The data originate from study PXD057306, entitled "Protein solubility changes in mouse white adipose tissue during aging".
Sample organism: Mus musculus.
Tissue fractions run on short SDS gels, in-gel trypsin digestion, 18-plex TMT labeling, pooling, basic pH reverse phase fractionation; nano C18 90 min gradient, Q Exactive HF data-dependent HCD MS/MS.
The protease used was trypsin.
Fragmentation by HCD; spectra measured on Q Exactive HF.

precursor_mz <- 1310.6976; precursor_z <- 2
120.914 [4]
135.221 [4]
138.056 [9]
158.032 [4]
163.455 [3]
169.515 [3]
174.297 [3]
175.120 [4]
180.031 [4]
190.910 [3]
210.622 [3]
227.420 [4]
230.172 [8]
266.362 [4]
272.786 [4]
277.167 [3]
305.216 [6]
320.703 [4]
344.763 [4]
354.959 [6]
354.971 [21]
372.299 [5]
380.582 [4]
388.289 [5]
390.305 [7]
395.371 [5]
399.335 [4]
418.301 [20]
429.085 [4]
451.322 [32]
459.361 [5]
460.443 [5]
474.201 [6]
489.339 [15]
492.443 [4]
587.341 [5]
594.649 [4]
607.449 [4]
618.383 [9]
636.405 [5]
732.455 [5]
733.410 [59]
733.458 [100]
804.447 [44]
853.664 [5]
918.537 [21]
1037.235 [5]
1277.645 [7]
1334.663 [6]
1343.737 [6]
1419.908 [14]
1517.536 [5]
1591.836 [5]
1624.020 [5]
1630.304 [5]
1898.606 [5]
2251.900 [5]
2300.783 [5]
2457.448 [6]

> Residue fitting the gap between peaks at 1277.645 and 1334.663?
They sit 57.018 apart, and that matches glycine (G) (residue mass 57.021).

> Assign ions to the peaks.
- y1 +K(+304.21), 451.32
- y3 +GQ, 636.41
- y4 +P, 733.46
- y6 +GQ, 918.54
- y11, 1343.74
- b1 +(+304.21)-L, 418.30
- b2 +A, 489.34
- b3 +E, 618.38
- b4 +D, 733.41
- b5 +A, 804.45
- b9, 1277.65
- b10 +G, 1334.66
- a1, 390.31
- internal-PNFD, 474.20
- whole tag, 305.22

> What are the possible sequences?
(+304.21)-LAEDAPNFDGPAAEGQPGQK(+304.21)
Certainty: 90%

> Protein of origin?
Eukaryotic translation initiation factor 4 gamma 2 (Eif4g2, Q62448), residues 139 to 158.

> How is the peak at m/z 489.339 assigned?
The peak at m/z 489.339 is the ion b2, which here means the first 2 residues (LA), charge 1+.

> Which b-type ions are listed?
b1, b2, b3, b4, b5, b9 and b10.

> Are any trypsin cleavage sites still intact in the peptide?
No site was missed.